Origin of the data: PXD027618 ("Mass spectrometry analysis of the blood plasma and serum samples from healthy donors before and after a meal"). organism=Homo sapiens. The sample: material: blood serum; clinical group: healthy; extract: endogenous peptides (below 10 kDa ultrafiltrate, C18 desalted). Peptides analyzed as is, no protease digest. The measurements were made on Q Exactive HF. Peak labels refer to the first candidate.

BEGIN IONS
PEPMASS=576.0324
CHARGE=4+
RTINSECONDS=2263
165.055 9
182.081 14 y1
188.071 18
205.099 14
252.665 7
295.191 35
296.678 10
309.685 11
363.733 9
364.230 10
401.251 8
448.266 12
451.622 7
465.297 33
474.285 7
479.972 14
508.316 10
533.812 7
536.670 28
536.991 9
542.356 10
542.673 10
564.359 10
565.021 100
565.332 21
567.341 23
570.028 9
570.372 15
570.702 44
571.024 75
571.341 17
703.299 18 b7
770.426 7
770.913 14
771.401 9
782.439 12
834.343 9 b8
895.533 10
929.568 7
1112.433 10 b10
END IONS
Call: STRGDADMYDLPKKEDALLY, probability 60%; alternatively another sequence or form, probability 40%
Measured neutral mass: 2300.100 Da